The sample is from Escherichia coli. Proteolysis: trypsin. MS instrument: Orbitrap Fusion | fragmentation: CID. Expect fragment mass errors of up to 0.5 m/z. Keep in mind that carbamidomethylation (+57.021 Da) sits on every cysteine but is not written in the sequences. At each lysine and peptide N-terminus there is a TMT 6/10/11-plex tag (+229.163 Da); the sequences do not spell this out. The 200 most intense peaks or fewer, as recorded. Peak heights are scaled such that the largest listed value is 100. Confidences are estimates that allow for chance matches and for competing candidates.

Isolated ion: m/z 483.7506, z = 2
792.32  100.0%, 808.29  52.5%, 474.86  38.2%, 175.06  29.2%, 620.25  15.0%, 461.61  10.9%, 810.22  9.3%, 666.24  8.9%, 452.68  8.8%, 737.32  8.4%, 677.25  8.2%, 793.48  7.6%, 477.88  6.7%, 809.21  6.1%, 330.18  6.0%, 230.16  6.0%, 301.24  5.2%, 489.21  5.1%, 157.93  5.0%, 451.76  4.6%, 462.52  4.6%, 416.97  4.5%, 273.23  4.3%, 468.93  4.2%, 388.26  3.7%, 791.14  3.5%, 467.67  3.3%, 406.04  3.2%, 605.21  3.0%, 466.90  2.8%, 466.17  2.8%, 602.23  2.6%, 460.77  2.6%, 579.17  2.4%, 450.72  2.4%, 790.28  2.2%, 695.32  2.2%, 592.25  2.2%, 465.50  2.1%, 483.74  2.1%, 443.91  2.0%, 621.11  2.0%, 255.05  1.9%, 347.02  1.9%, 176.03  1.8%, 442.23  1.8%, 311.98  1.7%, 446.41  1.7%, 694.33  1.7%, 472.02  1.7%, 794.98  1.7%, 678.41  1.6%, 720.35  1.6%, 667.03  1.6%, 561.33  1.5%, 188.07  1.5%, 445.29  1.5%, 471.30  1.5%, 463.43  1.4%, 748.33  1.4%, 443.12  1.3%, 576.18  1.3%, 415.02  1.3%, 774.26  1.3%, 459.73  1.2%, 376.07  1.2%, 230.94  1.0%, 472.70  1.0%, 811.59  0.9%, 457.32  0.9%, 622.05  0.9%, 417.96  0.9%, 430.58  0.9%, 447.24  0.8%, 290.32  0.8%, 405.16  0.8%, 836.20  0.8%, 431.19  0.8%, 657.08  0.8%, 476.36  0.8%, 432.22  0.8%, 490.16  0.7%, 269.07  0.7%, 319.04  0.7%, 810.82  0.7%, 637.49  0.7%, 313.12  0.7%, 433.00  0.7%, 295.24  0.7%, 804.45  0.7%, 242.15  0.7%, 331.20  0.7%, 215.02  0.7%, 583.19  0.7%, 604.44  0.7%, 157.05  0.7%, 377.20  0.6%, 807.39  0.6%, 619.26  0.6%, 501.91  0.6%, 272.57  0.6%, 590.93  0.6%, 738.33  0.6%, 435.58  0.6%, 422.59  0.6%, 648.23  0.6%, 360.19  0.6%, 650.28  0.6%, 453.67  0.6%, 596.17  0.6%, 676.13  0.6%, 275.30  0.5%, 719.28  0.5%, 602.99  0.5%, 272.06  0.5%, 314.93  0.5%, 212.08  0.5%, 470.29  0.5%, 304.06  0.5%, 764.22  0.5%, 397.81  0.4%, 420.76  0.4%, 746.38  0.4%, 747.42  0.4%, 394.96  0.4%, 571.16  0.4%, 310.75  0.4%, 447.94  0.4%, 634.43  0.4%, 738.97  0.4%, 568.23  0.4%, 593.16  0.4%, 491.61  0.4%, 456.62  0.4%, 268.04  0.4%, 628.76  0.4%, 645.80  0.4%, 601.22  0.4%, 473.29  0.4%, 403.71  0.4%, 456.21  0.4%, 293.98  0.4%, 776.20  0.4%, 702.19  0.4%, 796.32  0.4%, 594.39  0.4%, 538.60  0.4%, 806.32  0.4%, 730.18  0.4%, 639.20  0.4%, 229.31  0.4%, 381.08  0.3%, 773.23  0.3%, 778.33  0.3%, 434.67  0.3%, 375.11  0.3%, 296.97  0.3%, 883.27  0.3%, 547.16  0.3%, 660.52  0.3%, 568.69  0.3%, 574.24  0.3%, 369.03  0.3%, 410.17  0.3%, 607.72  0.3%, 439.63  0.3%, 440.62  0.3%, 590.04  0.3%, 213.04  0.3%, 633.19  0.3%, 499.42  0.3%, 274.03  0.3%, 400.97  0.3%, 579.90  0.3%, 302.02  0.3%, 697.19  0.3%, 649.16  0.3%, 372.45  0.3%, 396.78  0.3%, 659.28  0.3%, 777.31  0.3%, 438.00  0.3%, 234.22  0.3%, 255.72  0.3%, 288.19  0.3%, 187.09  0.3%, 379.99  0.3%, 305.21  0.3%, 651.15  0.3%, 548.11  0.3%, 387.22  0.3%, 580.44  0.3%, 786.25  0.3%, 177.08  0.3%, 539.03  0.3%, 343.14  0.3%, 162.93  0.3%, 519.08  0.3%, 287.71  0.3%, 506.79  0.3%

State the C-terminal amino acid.
Arginine (R).

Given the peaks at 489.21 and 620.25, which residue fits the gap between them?
The spacing of 131.04 matches methionine (M), whose residue mass is 131.04.

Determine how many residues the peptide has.
Residues: 7.

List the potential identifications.
ASTMGDR
Confidence in the match: near certain
Lower-ranked matches: none found

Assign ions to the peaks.
175.06 -> y1; 579.17 -> y5; 666.24 -> y6; 301.24 -> b1; 388.26 -> b2; 489.21 -> b3; 620.25 -> b4; 677.25 -> b5; 792.32 -> b6; 330.18 -> y3-NH3; 602.23 -> b4-H2O; 273.23 -> a1; 592.25 -> a4; 474.86 -> p-H2O(2+); 490.16 -> b3+i; 621.11 -> b4+i; 678.41 -> b5+i; 793.48 -> b6+i

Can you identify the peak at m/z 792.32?
At m/z 792.32: b6, corresponding to the first 6 residues (ASTMGD), charge 1+.